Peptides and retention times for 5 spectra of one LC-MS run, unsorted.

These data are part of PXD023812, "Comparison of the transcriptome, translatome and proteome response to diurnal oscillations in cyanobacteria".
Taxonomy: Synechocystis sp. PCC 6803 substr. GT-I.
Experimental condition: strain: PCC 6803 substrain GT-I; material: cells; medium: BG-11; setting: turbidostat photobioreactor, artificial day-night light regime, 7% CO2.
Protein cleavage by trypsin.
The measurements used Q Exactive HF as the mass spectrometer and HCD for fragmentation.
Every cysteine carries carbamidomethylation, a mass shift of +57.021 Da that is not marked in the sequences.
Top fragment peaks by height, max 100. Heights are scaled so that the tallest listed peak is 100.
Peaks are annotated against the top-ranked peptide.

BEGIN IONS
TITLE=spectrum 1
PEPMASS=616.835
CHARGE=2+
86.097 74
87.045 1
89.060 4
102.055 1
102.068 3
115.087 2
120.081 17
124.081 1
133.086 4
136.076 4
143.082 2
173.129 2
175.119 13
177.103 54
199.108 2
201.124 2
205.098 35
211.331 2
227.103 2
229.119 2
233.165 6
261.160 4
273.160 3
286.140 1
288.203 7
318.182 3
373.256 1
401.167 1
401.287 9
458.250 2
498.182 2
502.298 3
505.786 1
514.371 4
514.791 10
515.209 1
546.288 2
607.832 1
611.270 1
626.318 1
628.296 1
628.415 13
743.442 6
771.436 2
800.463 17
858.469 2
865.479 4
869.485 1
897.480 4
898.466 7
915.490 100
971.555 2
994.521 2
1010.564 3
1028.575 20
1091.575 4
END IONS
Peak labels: 175.119 = y1+ +R, 288.203 = y2+ +I, 401.287 = y3+ +L, 514.371 = y4+ +L, 628.415 = y5+ +N, 743.442 = y6+ +D, 800.463 = y7+ +G, 915.490 = y8+ +N[Deamidated], 458.250 = y8++, 1028.575 = y9+ +L, 514.791 = y9++, 205.098 = b2+ +GF, 318.182 = b3+ +L, 897.480 = y8-H2O+, 898.466 = y8-NH3+, 1010.564 = y9-H2O+, 505.786 = y9-H2O++, 177.103 = a2+, 607.832 = prec-H2O++, 201.124 = int(LN[Deamidated]-CO), 229.119 = int(LN[Deamidated]), 233.165 = int(FL-CO), 261.160 = int(FL), 286.140 = int(LN[Deamidated]G), 401.167 = int(LN[Deamidated]GD), 86.097 = immonium L/I, 120.081 = immonium F
First choice: GFLN[Deamidated]GDNLLIR, 99%
RT: 56.2 min

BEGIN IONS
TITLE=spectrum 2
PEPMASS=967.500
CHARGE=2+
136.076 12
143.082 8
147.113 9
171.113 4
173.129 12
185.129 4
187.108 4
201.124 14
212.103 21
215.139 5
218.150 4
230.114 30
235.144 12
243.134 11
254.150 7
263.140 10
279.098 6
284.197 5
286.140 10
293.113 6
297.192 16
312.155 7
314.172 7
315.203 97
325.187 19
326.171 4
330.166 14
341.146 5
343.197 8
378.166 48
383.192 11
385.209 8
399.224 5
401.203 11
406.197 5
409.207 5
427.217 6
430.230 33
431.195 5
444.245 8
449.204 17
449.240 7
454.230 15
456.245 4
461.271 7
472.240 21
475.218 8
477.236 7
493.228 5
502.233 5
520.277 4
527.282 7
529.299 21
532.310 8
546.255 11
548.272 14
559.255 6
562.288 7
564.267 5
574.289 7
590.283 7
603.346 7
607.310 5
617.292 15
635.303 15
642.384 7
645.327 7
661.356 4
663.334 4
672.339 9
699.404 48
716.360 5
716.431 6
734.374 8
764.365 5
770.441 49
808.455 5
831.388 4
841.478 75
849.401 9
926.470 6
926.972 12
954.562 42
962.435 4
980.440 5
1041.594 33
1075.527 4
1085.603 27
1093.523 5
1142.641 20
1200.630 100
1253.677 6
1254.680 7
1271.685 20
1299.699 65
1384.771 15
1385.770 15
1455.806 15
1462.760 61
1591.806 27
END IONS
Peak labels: 147.113 = y1+ +K, 218.150 = y2+ +A, 315.203 = y3+ +P, 430.230 = y4+ +D, 529.299 = y5+ +V, 642.384 = y6+ +I, 699.404 = y7+ +G, 770.441 = y8+ +A, 841.478 = y9+ +A, 954.562 = y10+ +L, 1085.603 = y11+ +M, 1200.630 = y12+ +D, 1299.699 = y13+ +V, 1462.760 = y14+ +Y, 1591.806 = y15+ +E, 143.082 = b2+ +AA, 230.114 = b3+ +S, 343.197 = b4+ +L, 472.240 = b5+ +E, 635.303 = b6+ +Y, 734.374 = b7+ +V, 849.401 = b8+ +D, 980.440 = b9+ +M, 1093.523 = b10+ +L, 201.124 = y2-NH3+, 297.192 = y3-H2O+, 212.103 = b3-H2O+, 325.187 = b4-H2O+, 454.230 = b5-H2O+, 617.292 = b6-H2O+, 716.360 = b7-H2O+, 831.388 = b8-H2O+, 962.435 = b9-H2O+, 444.245 = a5+, 607.310 = a6+, 171.113 = int(GI), 185.129 = int(LA), 215.139 = int(LE-CO), 235.144 = int(YV-CO), 243.134 = int(LE), 263.140 = int(YV), 293.113 = int(EY), 312.155 = int(VDP), 330.166 = int(SLE), 378.166 = int(YVD), 383.192 = int(VDPA), 385.209 = int(GIVD), 401.203 = int(ASLE), 406.197 = int(LEY), 431.195 = int(DMLA), 493.228 = int(SLEY), 136.076 = immonium Y
First choice: AASLEYVDMLAAGIVDPAK, 99%
RT: 64.8 min

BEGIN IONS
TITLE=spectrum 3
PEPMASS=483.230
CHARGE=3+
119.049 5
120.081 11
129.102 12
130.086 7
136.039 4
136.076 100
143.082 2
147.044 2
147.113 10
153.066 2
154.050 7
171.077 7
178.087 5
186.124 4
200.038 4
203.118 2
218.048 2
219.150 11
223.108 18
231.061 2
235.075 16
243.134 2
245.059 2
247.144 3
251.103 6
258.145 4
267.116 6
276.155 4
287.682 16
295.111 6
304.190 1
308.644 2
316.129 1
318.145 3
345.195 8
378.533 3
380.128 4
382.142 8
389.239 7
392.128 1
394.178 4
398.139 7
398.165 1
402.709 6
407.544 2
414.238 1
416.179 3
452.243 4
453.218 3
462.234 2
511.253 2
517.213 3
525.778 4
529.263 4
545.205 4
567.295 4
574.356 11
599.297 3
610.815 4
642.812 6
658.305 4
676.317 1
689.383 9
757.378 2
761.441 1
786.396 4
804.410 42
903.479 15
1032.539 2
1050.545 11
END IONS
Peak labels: 147.113 = y1+ +K, 276.155 = y2+ +E, 389.239 = y3+ +I, 574.356 = y5+ +GK, 287.682 = y5++, 689.383 = y6+ +D, 345.195 = y6++, 804.410 = y7+ +N[Deamidated], 402.709 = y7++, 903.479 = y8+ +V, 452.243 = y8++, 1050.545 = y9+ +F, 525.778 = y9++, 599.297 = y10++ +M[Oxidation], 642.812 = y11++ +S, 251.103 = b2+ +YS, 398.139 = b3+ +M[Oxidation], 545.205 = b4+ +F, 129.102 = y1-H2O+, 130.086 = y1-NH3+, 258.145 = y2-H2O+, 786.396 = y7-H2O+, 1032.539 = y9-H2O+, 567.295 = y10-CH4SO++, 610.815 = y11-CH4SO++, 380.128 = b3-H2O+, 223.108 = a2+, 517.213 = a4+, 186.124 = int(GK), 219.150 = int(FV-CO), 231.061 = int(N[Deamidated]D), 235.075 = int(SM[Oxidation]), 243.134 = int(IE), 247.144 = int(FV), 267.116 = int(M[Oxidation]F-CO), 295.111 = int(M[Oxidation]F), 382.142 = int(SM[Oxidation]F), 394.178 = int(M[Oxidation]FV), 414.238 = int(DGKI), 416.179 = int(N[Deamidated]DGK), 120.081 = immonium F, 136.076 = immonium Y
First choice: YSM[Oxidation]FVN[Deamidated]DGKIEK, 99%
RT: 28.2 min

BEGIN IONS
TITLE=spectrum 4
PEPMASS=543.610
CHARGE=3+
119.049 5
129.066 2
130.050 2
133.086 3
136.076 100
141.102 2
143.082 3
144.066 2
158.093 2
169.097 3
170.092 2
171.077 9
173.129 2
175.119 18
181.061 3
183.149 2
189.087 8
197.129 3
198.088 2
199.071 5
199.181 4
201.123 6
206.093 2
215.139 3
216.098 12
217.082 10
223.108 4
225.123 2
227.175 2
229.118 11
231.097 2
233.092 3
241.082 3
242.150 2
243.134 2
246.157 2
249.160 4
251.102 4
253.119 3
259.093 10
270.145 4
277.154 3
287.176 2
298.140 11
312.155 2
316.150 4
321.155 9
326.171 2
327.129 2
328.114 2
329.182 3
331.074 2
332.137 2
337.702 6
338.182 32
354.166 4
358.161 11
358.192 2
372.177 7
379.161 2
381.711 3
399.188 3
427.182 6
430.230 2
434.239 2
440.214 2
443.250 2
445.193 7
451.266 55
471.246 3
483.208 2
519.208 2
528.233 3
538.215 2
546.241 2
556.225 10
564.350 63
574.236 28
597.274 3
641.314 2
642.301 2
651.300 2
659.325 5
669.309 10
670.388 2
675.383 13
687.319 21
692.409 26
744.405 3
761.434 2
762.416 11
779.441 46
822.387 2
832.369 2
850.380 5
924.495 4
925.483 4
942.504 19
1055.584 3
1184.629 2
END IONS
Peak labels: 175.119 = y1+ +R, 338.182 = y2+ +Y, 451.266 = y3+ +I, 564.350 = y4+ +L, 692.409 = y5+ +Q, 779.441 = y6+ +S, 942.504 = y7+ +Y, 1055.584 = y8+ +I, 1184.629 = y9+ +E, 217.082 = b2+ +N[Deamidated]T, 316.150 = b3+ +V, 445.193 = b4+ +E, 574.236 = b5+ +E, 687.319 = b6+ +I, 850.380 = b7+ +Y, 158.093 = y1-NH3+, 321.155 = y2-NH3+, 434.239 = y3-NH3+, 675.383 = y5-NH3+, 761.434 = y6-H2O+, 762.416 = y6-NH3+, 381.711 = y6-NH3++, 924.495 = y7-H2O+, 925.483 = y7-NH3+, 199.071 = b2-H2O+, 298.140 = b3-H2O+, 427.182 = b4-H2O+, 556.225 = b5-H2O+, 669.309 = b6-H2O+, 832.369 = b7-H2O+, 189.087 = a2+, 546.241 = a5+, 659.325 = a6+, 822.387 = a7+, 173.129 = int(TV-CO), 198.088 = int(SQ-H2O), 199.181 = int(LI-CO), 201.123 = int(TV), 215.139 = int(EI-CO), 216.098 = int(SQ), 223.108 = int(YS-CO), 225.123 = int(EI-H2O), 227.175 = int(LI), 229.118 = int(VE), 231.097 = int(EE-CO), 233.092 = int(YS-H2O), 241.082 = int(EE-H2O), 242.150 = int(QL), 243.134 = int(EI), 249.160 = int(IY-CO), 251.102 = int(YS), 259.093 = int(EE), 277.154 = int(IY), 329.182 = int(SQL), 354.166 = int(EEI-H2O), 358.161 = int(VEE), 372.177 = int(EEI), 379.161 = int(YSQ), 471.246 = int(VEEI), 136.076 = immonium Y
First choice: N[Deamidated]TVEEIYSQLIYR, 98%
RT: 67.0 min

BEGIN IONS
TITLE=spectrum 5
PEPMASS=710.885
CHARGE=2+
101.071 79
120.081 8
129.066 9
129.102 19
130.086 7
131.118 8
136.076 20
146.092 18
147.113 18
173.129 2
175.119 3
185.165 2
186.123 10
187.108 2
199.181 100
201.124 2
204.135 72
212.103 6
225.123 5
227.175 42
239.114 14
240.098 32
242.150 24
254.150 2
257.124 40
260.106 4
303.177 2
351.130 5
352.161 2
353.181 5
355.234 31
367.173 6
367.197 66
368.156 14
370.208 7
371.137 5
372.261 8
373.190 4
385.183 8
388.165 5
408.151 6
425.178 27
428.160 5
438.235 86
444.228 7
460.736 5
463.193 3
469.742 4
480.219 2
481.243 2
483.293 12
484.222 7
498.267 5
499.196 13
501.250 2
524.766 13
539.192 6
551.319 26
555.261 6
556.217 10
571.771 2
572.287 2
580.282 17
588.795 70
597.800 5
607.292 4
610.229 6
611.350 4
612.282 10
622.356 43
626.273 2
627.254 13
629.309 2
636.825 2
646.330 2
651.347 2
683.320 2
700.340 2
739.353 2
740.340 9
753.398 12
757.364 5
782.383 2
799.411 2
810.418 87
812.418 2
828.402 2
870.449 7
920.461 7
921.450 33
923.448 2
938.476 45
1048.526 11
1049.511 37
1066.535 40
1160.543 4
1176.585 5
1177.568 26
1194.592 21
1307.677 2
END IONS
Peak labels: 147.113 = y1+ +K, 204.135 = y2+ +G, 367.197 = y3+ +Y, 438.235 = y4+ +A, 551.319 = y5+ +I, 622.356 = y6+ +A, 753.398 = y7+ +M, 810.418 = y8+ +G, 938.476 = y9+ +Q, 469.742 = y9++, 1066.535 = y10+ +Q, 1194.592 = y11+ +Q, 597.800 = y11++, 1307.677 = y12+ +L, 227.175 = b2+ +LL, 355.234 = b3+ +Q, 483.293 = b4+ +Q, 611.350 = b5+ +Q, 799.411 = b7+ +GM, 870.449 = b8+ +A, 129.102 = y1-H2O+, 130.086 = y1-NH3+, 186.123 = y2-H2O+, 187.108 = y2-NH3+, 921.450 = y9-NH3+, 1049.511 = y10-NH3+, 1177.568 = y11-NH3+, 651.347 = b6-NH3+, 782.383 = b7-NH3+, 199.181 = a2+, 242.150 = int(LQ), 257.124 = int(QQ), 260.106 = int(GMA), 370.208 = int(LQQ), 373.190 = int(GMAI), 385.183 = int(QQQ), 388.165 = int(QGMA), 498.267 = int(LQQQ), 101.071 = immonium Q, 136.076 = immonium Y
First choice: LLQQQGMAIAYGK, 99%
RT: 37.2 min